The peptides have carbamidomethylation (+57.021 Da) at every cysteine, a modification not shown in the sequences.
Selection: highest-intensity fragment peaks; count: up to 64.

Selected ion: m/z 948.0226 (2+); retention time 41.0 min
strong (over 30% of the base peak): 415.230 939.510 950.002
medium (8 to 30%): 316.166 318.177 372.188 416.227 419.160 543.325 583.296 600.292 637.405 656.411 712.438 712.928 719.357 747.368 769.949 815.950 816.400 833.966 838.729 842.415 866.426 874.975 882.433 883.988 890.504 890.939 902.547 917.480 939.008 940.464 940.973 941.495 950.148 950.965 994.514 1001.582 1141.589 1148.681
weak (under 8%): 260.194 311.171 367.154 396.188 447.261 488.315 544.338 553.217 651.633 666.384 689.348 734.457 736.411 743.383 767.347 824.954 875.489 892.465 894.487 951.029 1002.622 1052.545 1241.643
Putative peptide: DIQDKFFVFVLKPGNK
Probability: 0.99
Modifications: none
Formula: C91H139N21O23
Precursor error: -2.4 ppm
Explained intensity: 35%
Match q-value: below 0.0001
Neutral mass: 1894.031 Da
Fragment annotation: 318.177 y3 | 415.230 y4 | 543.325 y5 | 656.411 y6 | 902.547 y8 | 1148.681 y10 | 712.438 y12^2 | 769.949 y13^2 | 833.966 y14^2 | 890.504 y15^2 | 600.292 b5 | 747.368 b6 | 874.975 b15^2 | 824.954 y14-H2O^2 | 939.008 prec-H2O^2 | 939.510 prec-NH3^2 | 372.188 int QDK

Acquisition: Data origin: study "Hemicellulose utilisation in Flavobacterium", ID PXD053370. The sample comes from Flavobacterium sp. F52. Cultures harvested at mid-late growth, lysed by boiling in LDS buffer, single SDS-PAGE gel band excised, reduced/alkylated, trypsin digested; nanoLC-ESI-MS/MS on Orbitrap Fusion, 60 min gradient, 25 cm column; MaxQuant LFQ. Sample details: strain: DSM2064 (UW101); material: whole cells; medium: minimal A medium with xyloglucan. Digestion protease: trypsin. MS instrument: Orbitrap Fusion.